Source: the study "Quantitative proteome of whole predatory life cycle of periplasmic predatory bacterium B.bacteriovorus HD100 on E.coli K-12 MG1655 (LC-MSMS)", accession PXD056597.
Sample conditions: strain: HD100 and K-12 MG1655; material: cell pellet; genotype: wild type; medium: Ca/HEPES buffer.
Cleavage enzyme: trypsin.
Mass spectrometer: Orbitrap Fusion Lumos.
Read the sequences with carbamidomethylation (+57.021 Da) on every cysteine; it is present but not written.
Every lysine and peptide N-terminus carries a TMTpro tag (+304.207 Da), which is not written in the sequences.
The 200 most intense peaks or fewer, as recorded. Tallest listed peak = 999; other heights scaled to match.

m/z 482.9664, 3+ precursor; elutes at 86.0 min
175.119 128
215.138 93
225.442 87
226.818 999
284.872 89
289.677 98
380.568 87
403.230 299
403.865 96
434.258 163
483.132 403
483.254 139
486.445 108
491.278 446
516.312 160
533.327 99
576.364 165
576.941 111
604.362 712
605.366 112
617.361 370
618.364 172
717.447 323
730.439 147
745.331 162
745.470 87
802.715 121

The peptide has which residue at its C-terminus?
Residue: arginine (R).

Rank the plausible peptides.
EGLLLTIVER
Probability: 99%

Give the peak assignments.
604.36 → b_3
491.28 → b_2
617.36 → y_5
717.45 → b_4
403.23 → y_3
618.36 → y_5+i
576.36 → a_3
434.26 → b_1
516.31 → y_4
730.44 → y_6
175.12 → y_1
605.37 → b_3+i
215.14 → internal LT

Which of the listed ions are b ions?
b1, b2, b3 and b4.

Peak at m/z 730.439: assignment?
The ion y_6 accounts for m/z 730.439: the last 6 residues (LTIVER), charge 1+.

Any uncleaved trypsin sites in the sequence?
No, none.